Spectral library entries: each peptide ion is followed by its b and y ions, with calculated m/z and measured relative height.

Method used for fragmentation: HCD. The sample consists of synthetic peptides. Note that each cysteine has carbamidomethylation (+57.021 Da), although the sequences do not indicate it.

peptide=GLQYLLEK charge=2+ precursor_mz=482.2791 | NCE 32
147.113 (565) <y1>
171.113 (698) <b2>
251.665 (25) <y4++>
276.155 (781) <y2>
299.171 (260) <b3>
333.197 (24) <y5++>
389.239 (1000) <y3>
462.235 (66) <b4>
502.324 (577) <y4>
575.319 (36) <b5>
665.387 (935) <y5>
688.403 (15) <b6>
793.445 (428) <y6>

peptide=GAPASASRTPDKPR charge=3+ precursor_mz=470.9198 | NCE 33
129.066 (84) <b2>
175.119 (53) <y1>
226.119 (25) <b3>
272.172 (23) <y2>
400.267 (225) <y3>
478.767 (59) <y8++>
514.286 (130) <y9++>
557.802 (935) <y10++>
593.320 (1000) <y11++>
612.346 (29) <y5>
641.847 (474) <y12++>
1011.485 (25) <b11>

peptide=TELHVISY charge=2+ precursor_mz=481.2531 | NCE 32
182.081 (1000) <y1>
231.098 (155) <b2>
241.124 (13) <b4++>
269.113 (598) <y2>
290.658 (20) <b5++>
344.182 (17) <b3>
382.197 (11) <y3>
390.716 (17) <b7++>
481.241 (786) <b4>
580.309 (755) <b5>
618.325 (27) <y5>
693.393 (211) <b6>
731.409 (28) <y6>
780.425 (119) <b7>

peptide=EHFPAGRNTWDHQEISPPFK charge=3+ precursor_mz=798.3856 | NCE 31
147.113 (274) <y1>
267.109 (945) <b2>
391.234 (167) <y3>
414.177 (682) <b3>
488.287 (604) <y4>
575.319 (224) <y5>
788.856 (108) <b13++>
953.435 (162) <b16++>
990.490 (1000) <y17++>
1064.024 (360) <y18++>
1082.563 (231) <y9>
1311.587 (124) <b11>

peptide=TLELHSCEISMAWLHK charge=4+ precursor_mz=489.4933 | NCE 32
147.113 (297) <y1>
215.139 (744) <b2>
284.172 (958) <y2>
292.171 (114) <y4++>
327.690 (160) <y5++>
344.182 (49) <b3>
393.210 (114) <y6++>
397.256 (435) <y3>
421.197 (189) <b7++>
436.726 (207) <y7++>
457.266 (21) <b4>
485.719 (117) <b8++>
493.268 (72) <y8++>
500.236 (73) <y12+++>
537.931 (43) <y13+++>
542.261 (42) <b9++>
580.945 (58) <y14+++>
583.335 (663) <y4>
585.777 (76) <b10++>
618.639 (35) <y15+++>
654.372 (1000) <y5>
681.321 (66) <y11++>
749.850 (118) <y12++>
785.413 (438) <y6>
806.392 (34) <y13++>
841.387 (106) <b7>
872.445 (847) <y7>
970.430 (230) <b8>
985.529 (78) <y8>
1083.514 (41) <b9>
1114.571 (24) <y9>
1170.546 (45) <b10>
1361.634 (29) <y11>

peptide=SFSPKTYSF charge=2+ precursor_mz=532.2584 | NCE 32
166.086 (1000) <y1>
235.108 (951) <b2>
253.118 (406) <y2>
322.140 (174) <b3>
371.692 (143) <y6++>
406.203 (64) <b7++>
517.229 (44) <y4>
645.324 (245) <y5>
648.335 (42) <b6>
742.377 (774) <y6>
811.398 (246) <b7>
829.409 (990) <y7>
898.430 (61) <b8>

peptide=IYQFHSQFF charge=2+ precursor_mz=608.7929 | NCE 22
166.086 (579) <y1>
277.155 (539) <b2>
313.155 (673) <y2>
405.213 (173) <b3>
441.213 (13) <y3>
452.719 (206) <b7++>
470.719 (78) <y7++>
526.253 (559) <b8++>
528.245 (43) <y4>
552.251 (172) <y8++>
665.304 (122) <y5>
689.341 (113) <b5>
776.373 (85) <b6>
812.373 (342) <y6>
904.431 (837) <b7>
940.431 (1000) <y7>
1051.500 (680) <b8>
1103.495 (415) <y8>

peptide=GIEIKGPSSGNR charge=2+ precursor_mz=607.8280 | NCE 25
171.113 (110) <b2>
175.119 (20) <y1>
300.155 (466) <b3>
346.183 (10) <y3>
401.712 (169) <y8++>
413.239 (227) <b4>
433.215 (16) <y4>
458.254 (252) <y9++>
520.247 (11) <y5>
522.775 (163) <y10++>
541.334 (44) <b5>
579.317 (16) <y11++>
598.356 (123) <b6>
617.300 (249) <y6>
674.322 (1000) <y7>
782.441 (5) <b8>
802.417 (315) <y8>
915.501 (75) <y9>
1040.537 (10) <b11>
1044.543 (43) <y10>

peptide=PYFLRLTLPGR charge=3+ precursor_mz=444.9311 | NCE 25
165.100 (15) <y3++>
175.119 (15) <y1>
221.642 (1) <y4++>
232.140 (3) <y2>
261.123 (86) <b2>
329.193 (76) <y3>
339.192 (17) <b5++>
395.734 (9) <b6++>
406.759 (15) <y7++>
408.192 (11) <b3>
442.277 (18) <y4>
446.258 (24) <b7++>
463.301 (85) <y8++>
502.800 (9) <b8++>
536.835 (958) <y9++>
543.325 (16) <y5>
618.367 (1000) <y10++>
656.409 (18) <y6>
677.377 (2) <b5>
790.461 (3) <b6>
891.509 (9) <b7>
1004.593 (6) <b8>